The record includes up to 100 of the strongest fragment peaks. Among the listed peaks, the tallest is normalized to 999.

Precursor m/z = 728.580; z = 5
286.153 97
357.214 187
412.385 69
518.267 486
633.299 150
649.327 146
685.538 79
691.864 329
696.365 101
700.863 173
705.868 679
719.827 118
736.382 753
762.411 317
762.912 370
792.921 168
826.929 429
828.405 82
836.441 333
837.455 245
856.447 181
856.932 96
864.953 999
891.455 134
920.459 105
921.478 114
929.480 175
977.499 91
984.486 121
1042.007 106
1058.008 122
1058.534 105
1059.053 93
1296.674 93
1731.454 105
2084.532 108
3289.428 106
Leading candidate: KLDPAQSASRENLLEEQGSIALRQEQIDNQTR as its M+1 isotope
P(correct): 0.85
Lower-ranked matches: KLDPAQSASRENLLEEQ[+0.9840]GSIALRQEQIDNQTR 0.05
The 1 Da shift has two readings: isotope or deamidation.
PTMs: none; Molecular formula: C150H253N49O56; Matched intensity: 74%; Order not shown by the fragments: K1-D3, P4-N12, L22-I27, N29-R32
Interpreted peaks for the leading candidate: b3 357.214, y4 518.267, y5 633.299, b12²⁺ 649.327, y11-H2O²⁺ 691.864, y11²⁺ 700.863, b13²⁺ 705.868, y12²⁺ 736.382, b14²⁺ 762.411, b14²⁺ isotope 762.912, y13²⁺ 792.921, b15²⁺ 826.929, y14²⁺ 836.441, y15-NH3²⁺ 856.447, y15²⁺ 864.953, b16²⁺ 891.455, y16-NH3²⁺ 920.459, y17-H2O²⁺ 984.486

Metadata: organism=Homo sapiens. Experimental condition: material: lung tissue; clinical group: adjacent non-tumor lung; method: label-free LC-MS/MS, Q Exactive, basic reversed-phase fractionation; fraction: bRPLC fraction 01. The sample was digested using trypsin. Which fragmentation method? HCD.